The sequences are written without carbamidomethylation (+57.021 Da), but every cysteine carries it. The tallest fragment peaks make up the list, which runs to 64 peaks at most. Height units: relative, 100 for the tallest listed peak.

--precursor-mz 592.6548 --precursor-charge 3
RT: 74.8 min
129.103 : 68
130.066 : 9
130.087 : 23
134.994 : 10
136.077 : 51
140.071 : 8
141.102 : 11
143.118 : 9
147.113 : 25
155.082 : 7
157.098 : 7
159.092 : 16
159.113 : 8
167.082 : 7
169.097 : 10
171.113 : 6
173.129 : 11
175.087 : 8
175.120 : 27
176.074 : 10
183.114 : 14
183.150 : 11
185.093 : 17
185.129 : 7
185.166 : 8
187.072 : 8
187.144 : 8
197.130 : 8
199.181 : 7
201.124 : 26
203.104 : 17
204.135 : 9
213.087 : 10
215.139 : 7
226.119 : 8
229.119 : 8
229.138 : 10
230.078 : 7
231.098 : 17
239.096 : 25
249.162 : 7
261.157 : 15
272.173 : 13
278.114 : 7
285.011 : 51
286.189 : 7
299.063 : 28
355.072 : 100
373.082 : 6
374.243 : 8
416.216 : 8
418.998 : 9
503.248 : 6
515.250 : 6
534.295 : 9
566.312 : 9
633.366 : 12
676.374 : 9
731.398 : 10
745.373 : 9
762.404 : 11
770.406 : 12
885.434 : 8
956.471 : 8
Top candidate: KEYIVEPSVEDILNK [99%]
Molecular formula: C80H130N18O27
Calculated monoisotopic mass: 1774.9353 Da
Mass error: +4.1 ppm
Backbone bonds with an ion: 7 of 14
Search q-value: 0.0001
Protein's organism: Kuenenia stuttgartiensis
Precursor neutral mass: 1774.943 Da
Order taken from the database: K1-I4, P7-V9, E10-I12
Assigned peaks:
129.103 : 68 [y1-18]
130.066 : 9 [none]
130.087 : 23 [y1-17]
134.994 : 10 [none]
136.077 : 51 [immonium Y]
140.071 : 8 [none]
141.102 : 11 [none]
143.118 : 9 [none]
147.113 : 25 [y1]
155.082 : 7 [none]
157.098 : 7 [none]
159.092 : 16 [none]
159.113 : 8 [none]
167.082 : 7 [none]
169.097 : 10 [none]
171.113 : 6 [none]
173.129 : 11 [none]
175.087 : 8 [none]
175.120 : 27 [none]
176.074 : 10 [none]
183.114 : 14 [none]
183.150 : 11 [none]
185.093 : 17 [none]
185.129 : 7 [none]
185.166 : 8 [none]
187.072 : 8 [none]
187.144 : 8 [none]
197.130 : 8 [none]
199.181 : 7 [none]
201.124 : 26 [none]
203.104 : 17 [none]
204.135 : 9 [none]
213.087 : 10 [none]
215.139 : 7 [none]
226.119 : 8 [none]
229.119 : 8 [none]
229.138 : 10 [none]
230.078 : 7 [none]
231.098 : 17 [none]
239.096 : 25 [none]
249.162 : 7 [none]
261.157 : 15 [y2]
272.173 : 13 [none]
278.114 : 7 [none]
285.011 : 51 [none]
286.189 : 7 [none]
299.063 : 28 [none]
355.072 : 100 [none]
373.082 : 6 [none]
374.243 : 8 [y3]
416.216 : 8 [none]
418.998 : 9 [none]
503.248 : 6 [none]
515.250 : 6 [none]
534.295 : 9 [b4]
566.312 : 9 [none]
633.366 : 12 [b5]
676.374 : 9 [none]
731.398 : 10 [y6]
745.373 : 9 [b6-17]
762.404 : 11 [b6]
770.406 : 12 [none]
885.434 : 8 [none]
956.471 : 8 [none]

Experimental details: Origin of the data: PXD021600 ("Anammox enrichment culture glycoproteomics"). The study's record names Candidatus Kuenenia stuttgartensis and Candidatus Brocadia sapporoensis. Bead-beating lysis, TCA precipitation, reduction/alkylation, trypsin digestion, HLB desalting, optional ZIC glycopeptide enrichment or in-gel digestion; nanoLC C18 on Q Exactive Plus, DDA top10 (MS2 17K or 140K resolution). Conditions of this sample: material: enrichment culture biomass. Proteins were digested with trypsin. Fragmentation = HCD.